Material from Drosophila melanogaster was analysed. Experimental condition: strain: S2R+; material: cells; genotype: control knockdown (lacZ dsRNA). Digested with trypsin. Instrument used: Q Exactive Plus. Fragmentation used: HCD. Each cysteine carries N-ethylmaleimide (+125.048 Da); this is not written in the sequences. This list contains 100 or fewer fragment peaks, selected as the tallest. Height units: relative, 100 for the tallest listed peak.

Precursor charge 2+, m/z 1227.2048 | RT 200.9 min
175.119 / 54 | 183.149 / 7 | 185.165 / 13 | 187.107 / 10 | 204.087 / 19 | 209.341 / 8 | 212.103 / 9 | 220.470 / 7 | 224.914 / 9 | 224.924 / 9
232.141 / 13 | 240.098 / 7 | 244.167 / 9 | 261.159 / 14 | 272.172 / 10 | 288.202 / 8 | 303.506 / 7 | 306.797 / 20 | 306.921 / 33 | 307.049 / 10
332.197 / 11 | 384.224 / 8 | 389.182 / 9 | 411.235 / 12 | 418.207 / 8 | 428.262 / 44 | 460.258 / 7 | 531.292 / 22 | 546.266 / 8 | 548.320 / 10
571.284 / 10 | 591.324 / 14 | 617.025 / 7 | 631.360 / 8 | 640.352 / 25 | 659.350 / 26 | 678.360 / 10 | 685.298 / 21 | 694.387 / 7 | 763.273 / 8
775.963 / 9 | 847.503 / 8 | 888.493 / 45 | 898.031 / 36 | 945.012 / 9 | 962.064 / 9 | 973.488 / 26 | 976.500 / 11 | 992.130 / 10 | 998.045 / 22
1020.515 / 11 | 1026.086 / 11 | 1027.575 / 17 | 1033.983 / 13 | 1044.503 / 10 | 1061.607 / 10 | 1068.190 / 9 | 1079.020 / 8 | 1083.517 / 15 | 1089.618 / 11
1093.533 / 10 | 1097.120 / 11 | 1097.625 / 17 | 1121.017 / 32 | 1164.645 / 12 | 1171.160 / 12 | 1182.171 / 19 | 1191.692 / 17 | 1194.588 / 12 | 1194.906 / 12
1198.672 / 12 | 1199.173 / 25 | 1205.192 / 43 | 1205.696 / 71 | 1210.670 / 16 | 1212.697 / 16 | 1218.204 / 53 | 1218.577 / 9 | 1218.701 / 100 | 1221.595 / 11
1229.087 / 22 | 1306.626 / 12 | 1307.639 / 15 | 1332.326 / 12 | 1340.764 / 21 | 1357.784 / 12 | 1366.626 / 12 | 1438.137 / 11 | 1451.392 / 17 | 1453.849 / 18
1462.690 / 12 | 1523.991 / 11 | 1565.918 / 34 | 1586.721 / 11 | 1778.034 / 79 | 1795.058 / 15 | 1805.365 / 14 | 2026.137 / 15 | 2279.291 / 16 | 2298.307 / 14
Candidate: LFAAGAQPQVLTLVRPISYPVGR
Conf.: 99%
Formula: C114H185N31O29
Theoretical neutral mass: 2452.3954 Da
Observed mass: 2452.395 Da
Assignments: 175.119 -> y1, 232.141 -> y2, 261.159 -> b2, 332.197 -> b3, 411.235 -> y4-NH3, 428.262 -> y4, 460.258 -> b5, 531.292 -> b6, 591.324 -> y5, 631.360 -> a7, 659.350 -> b7, 678.360 -> y6, 888.493 -> y8, 898.031 -> y16++, 962.064 -> y17++, 1026.086 -> y19++, 1027.575 -> y9-NH3, 1061.607 -> y20++, 1097.120 -> y21++, 1097.625 -> y21++ M+1, 1218.204 -> precursor-H2O++, 1218.701 -> precursor-NH3++, 1340.764 -> y12-NH3, 1357.784 -> y12, 1453.849 -> y13-NH3, 1565.918 -> b15, 1778.034 -> y16-NH3, 1795.058 -> y16, 2026.137 -> b19, 2279.291 -> b22